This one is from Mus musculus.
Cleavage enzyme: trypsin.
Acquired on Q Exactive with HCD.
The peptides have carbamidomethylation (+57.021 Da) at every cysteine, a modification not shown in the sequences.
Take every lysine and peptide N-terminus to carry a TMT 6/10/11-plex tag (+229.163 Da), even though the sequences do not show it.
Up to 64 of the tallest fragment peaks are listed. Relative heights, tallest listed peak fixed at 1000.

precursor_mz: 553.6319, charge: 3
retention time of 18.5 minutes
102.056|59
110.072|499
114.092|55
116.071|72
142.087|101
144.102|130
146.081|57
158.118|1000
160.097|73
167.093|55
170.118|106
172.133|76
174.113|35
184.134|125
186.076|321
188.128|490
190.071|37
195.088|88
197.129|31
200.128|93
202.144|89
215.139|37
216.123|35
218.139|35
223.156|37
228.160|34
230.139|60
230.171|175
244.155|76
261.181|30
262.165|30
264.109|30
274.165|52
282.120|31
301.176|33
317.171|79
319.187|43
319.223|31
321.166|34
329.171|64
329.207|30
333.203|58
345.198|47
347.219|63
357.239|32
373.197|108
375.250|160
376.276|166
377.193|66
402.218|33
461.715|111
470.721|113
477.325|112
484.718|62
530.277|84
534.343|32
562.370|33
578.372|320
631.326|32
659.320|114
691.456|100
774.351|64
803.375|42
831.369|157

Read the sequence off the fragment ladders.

Precursor at m/z 553.6319 and 3+, hence neutral mass 1657.874 Da.

The y ions, taken from the C-terminus, build up from water plus a proton (19.018):
y1 376.276: +357.258 = K(+229.16)
y2 477.325: +101.049 = T
y3 578.372: +101.047 = T
y4 691.456: +113.084 = L/I
Final y -> MH+: 967.43 = a gap (residues unknown)

b ladder from the N-terminus, baseline proton = 1.007:
b1 345.198: +344.191 = D with the terminal +229.16
b2 402.218: +57.020 = G
b3 530.277: +128.059 = Q
b4 659.320: +129.043 = E
b5 774.351: +115.031 = a gap consistent with D
b6 831.369: +57.018 = G

Across the two ladders, b 831.369 to the complement of y 691.456: 137.06 = H

Sequence with mass gaps: DGQE(115.031 Da)GHLTTK. Each L may be isoleucine.

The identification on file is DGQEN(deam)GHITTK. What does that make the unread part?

115.031 Da is N(deam), whose residues add up to 115.027.
Whole peptide: calculated 1657.868 Da, measured 1657.874.

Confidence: confident
Interpreted peaks: y1 376.28 | y2 477.33 | y3 578.37 | y4 691.46 | b1 345.20 | b2 402.22 | b3 530.28 | b4 659.32 | b5 774.35 | b6 831.37 | b7++ 484.72 | a4 631.33 | a6 803.38 | immonium E 102.06 | immonium H 110.07 | whole tag 230.17